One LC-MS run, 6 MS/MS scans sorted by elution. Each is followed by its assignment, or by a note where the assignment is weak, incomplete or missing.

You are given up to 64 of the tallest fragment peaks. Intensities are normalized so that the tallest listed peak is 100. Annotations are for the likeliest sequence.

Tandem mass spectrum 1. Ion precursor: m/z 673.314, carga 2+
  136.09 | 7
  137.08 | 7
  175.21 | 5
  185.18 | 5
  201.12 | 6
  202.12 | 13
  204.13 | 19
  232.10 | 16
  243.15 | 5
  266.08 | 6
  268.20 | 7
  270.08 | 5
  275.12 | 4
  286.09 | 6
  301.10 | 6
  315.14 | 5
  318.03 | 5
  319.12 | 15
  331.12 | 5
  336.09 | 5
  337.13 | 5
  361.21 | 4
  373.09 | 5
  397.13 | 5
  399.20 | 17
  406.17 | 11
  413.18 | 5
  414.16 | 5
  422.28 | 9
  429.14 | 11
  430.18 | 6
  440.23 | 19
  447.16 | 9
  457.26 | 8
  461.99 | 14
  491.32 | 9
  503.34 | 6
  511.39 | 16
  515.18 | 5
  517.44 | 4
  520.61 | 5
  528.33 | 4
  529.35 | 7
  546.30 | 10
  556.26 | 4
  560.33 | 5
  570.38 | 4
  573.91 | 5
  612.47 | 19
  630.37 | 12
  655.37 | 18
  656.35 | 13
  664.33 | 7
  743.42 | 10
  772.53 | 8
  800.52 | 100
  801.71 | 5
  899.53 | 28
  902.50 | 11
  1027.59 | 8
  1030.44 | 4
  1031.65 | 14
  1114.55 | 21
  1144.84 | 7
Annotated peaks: 185.18 -> y1, 204.13 -> a2, 232.10 -> b2, 268.20 -> y2-H2O, 286.09 -> y2, 301.10 -> b3-H2O, 319.12 -> b3, 422.28 -> y4-H2O, 429.14 -> b4-H2O, 440.23 -> y4, 447.16 -> b4, 511.39 -> y5, 528.33 -> b5-H2O, 529.35 -> b5-NH3, 546.30 -> b5, 612.47 -> y6, 664.33 -> parent-H2O++, 743.42 -> y7, 800.52 -> y8, 801.71 -> y8 isotope, 899.53 -> y9, 1027.59 -> y10, 1114.55 -> y11
Best candidate: C(+57.02)ASQVGMTAPGTR(+10.01) 99%
Mods: carbamidomethylation on C1 and a heavy SILAC label on R13 | Bond coverage: 10 of 12 | Protein's organism: Homo sapiens

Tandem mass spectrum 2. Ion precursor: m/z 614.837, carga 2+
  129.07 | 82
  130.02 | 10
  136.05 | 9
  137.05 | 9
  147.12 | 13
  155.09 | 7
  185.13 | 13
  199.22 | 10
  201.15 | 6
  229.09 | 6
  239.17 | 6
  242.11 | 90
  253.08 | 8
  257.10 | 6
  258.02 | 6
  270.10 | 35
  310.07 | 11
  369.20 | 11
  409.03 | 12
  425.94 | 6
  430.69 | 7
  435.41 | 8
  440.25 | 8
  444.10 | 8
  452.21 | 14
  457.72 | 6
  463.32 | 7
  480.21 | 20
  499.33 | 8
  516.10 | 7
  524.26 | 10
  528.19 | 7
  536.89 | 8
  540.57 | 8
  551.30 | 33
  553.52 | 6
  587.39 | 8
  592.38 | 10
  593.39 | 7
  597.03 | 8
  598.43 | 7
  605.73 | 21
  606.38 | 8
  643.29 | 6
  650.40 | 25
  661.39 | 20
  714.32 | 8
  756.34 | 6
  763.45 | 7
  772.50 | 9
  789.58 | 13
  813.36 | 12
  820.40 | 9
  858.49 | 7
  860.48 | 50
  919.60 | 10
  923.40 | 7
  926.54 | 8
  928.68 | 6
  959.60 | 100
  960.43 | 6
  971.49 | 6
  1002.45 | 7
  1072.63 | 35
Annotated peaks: 129.07 -> a1, 136.05 -> Imm-Y, 147.12 -> y1, 242.11 -> a2, 270.10 -> b2, 310.07 -> y2, 369.20 -> b3, 409.03 -> y3, 430.69 -> y7++, 440.25 -> b4, 480.21 -> y8++, 524.26 -> y4, 536.89 -> y9++, 551.30 -> b5-NH3, 605.73 -> parent-H2O++, 643.29 -> y5-H2O, 661.39 -> y5, 789.58 -> y6, 820.40 -> b7, 860.48 -> y7, 919.60 -> b8, 959.60 -> y8, 960.43 -> y8 isotope, 1072.63 -> y9
Best candidate: (+57.02)-VLVAQHDVYK 65%; or anything else 35%

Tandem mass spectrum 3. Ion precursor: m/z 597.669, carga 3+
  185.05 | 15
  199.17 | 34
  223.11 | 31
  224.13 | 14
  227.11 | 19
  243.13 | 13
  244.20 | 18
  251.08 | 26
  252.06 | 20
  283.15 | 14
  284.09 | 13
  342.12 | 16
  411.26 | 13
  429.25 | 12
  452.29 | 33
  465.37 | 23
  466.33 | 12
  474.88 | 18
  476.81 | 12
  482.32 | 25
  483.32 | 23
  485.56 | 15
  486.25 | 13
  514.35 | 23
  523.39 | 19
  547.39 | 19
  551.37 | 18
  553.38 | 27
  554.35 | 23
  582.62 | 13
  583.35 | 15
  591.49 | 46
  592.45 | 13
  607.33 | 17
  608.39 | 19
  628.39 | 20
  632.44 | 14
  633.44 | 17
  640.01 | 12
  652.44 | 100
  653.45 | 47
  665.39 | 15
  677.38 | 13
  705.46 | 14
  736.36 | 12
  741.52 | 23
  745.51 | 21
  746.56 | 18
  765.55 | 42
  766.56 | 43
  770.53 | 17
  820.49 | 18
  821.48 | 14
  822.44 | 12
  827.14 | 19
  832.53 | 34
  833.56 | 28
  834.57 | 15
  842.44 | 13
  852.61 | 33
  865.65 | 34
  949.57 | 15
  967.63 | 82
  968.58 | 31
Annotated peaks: none made
Best candidate: no peptide assigned

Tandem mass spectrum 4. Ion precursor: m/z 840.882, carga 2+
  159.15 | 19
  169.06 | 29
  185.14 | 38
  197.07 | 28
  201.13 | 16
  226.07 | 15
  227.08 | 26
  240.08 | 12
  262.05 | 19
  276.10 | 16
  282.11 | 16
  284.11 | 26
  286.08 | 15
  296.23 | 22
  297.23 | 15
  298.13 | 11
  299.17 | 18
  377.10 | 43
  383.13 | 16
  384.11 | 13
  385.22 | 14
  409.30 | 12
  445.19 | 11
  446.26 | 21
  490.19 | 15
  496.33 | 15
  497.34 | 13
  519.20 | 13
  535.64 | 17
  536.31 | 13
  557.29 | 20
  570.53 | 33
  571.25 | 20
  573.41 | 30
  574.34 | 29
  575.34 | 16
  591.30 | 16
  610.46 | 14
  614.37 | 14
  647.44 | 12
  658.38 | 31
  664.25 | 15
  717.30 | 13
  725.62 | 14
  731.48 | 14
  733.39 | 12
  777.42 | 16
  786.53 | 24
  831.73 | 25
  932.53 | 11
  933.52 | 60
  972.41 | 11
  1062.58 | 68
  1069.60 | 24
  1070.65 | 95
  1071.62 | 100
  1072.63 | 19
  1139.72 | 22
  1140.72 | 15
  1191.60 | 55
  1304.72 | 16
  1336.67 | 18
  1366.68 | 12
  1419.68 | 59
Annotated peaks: 185.14 -> y1, 262.05 -> b2, 284.11 -> y2, 377.10 -> b3, 490.19 -> b4, 557.29 -> y4, 591.30 -> a5, 658.38 -> y5, 786.53 -> y6, 933.52 -> y7, 1062.58 -> y8, 1191.60 -> y9, 1304.72 -> y10, 1419.68 -> y11
Best candidate: TC(+57.02)DLEEFQTC(+57.02)LVR(+10.01) 99%
Mods: carbamidomethylation on C2, carbamidomethylation on C10 and a heavy SILAC label on R13 | Bond coverage: 10 of 12 | Protein's organism: Homo sapiens

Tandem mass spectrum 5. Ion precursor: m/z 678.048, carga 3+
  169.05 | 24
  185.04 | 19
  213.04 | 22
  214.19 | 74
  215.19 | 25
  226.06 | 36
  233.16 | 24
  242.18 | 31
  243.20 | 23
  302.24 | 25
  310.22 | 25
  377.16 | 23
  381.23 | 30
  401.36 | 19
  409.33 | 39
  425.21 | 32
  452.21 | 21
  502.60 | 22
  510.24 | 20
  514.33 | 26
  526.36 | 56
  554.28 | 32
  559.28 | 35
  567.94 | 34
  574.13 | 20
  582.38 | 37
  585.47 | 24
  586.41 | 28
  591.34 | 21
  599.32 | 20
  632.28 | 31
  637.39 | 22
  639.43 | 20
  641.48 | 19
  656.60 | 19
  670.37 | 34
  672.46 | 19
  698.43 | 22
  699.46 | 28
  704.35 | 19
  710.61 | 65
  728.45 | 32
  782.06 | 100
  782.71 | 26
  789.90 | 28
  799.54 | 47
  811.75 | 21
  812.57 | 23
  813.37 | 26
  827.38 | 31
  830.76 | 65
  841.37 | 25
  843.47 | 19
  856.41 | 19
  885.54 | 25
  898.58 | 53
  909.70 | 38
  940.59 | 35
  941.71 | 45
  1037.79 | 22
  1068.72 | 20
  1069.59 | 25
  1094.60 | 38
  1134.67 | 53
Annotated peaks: 302.24 -> y2, 401.36 -> y3, 452.21 -> b5, 514.33 -> y4, 567.94 -> y10++, 599.32 -> b6, 670.37 -> b7, 672.46 -> parent-H2O+++, 710.61 -> y6, 799.54 -> b8, 898.58 -> b9, 909.70 -> y8, 1037.79 -> y9, 1134.67 -> y10
Best candidate: APPSVFAEVPQAQPVLVFK(+8.01) 99%
Mods: a heavy SILAC label on K19 | Bond coverage: 11 of 18 | Protein's organism: Homo sapiens

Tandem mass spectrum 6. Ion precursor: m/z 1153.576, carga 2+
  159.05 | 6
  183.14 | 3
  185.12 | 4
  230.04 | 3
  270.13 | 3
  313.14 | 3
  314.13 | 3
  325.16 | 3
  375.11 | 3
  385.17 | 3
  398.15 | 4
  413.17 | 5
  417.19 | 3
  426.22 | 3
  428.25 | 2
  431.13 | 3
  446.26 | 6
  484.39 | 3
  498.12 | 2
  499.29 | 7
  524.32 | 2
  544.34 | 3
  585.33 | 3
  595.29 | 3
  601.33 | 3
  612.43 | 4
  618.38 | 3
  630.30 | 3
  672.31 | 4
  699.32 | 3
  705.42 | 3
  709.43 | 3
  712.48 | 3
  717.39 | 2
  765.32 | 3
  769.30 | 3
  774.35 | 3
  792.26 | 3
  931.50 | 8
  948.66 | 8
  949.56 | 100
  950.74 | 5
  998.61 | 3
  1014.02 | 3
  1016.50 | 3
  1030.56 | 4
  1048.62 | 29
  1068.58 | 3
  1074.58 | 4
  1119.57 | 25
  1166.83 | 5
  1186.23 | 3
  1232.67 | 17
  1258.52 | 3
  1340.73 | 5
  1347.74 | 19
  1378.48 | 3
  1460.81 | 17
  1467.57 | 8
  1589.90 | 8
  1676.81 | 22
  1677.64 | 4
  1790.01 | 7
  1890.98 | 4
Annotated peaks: 185.12 -> y1, 270.13 -> b2-H2O, 314.13 -> y2-H2O, 398.15 -> b3-H2O, 428.25 -> y3-H2O, 446.26 -> y3, 499.29 -> b4-H2O, 612.43 -> b5-H2O, 630.30 -> b5, 699.32 -> b6-H2O, 705.42 -> y5, 717.39 -> b6, 931.50 -> a8 or y7-H2O, 949.56 -> y7, 950.74 -> y7 isotope, 1030.56 -> y8-H2O, 1048.62 -> y8, 1074.58 -> b9, 1119.57 -> y9, 1232.67 -> y10, 1340.73 -> b12-NH3, 1347.74 -> y11, 1460.81 -> y12, 1589.90 -> y13, 1676.81 -> y14, 1677.64 -> y14 isotope, 1790.01 -> y15, 1890.98 -> y16
Best candidate: WTQTLSELDLAVPFC(+57.02)VNFR(+10.01) 99%
Mods: carbamidomethylation on C15 and a heavy SILAC label on R19 | Bond coverage: 13 of 18 | Protein's organism: Homo sapiens

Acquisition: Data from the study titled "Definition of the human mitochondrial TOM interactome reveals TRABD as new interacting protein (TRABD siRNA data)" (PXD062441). The origin of the sample is Homo sapiens. The sample: strain: HEK293 Flp-In T-REx; material: whole cell lysate; medium: SILAC DMEM high glucose with 10% dialyzed FBS; time: 72 h after siRNA transfection; silac mix: TRABD siRNA versus non-targeting siRNA. Peptides were produced with trypsin as the protease. For these measurements the instrument was Orbitrap Ascend and fragmentation was done by HCD. Fragment masses are of low resolution, good to about 0.5 m/z.